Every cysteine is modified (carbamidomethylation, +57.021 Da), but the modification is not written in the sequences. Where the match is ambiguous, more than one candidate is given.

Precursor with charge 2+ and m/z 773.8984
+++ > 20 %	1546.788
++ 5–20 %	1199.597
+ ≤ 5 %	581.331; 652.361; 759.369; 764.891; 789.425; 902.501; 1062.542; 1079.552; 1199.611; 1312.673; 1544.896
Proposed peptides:
  YAIHCIHAIFSSK | 99%
PTMs: only the fixed ones
Elemental formula: C71H107N19O18S
Mass error: +3.9 ppm
Bond coverage: 8 of 12
Ion assignments: {"581.331": "y5", "652.361": "y6", "789.425": "y7", "902.501": "y8", "1062.542": "y9", "1199.597": "y10", "1312.673": "y11", "1079.552": "b9", "764.891": "precursor-H2O++", "1546.788": "precursor"}

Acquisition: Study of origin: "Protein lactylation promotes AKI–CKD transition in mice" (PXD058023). Biological source: Mus musculus. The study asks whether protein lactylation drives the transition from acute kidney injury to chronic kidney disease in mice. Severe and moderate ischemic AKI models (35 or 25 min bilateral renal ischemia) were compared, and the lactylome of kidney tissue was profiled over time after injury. Experimental condition: material: kidney. Digestion was done with trypsin. Run on timsTOF Pro. Fragments with a clear isotope pattern were recalculated as singly charged ions.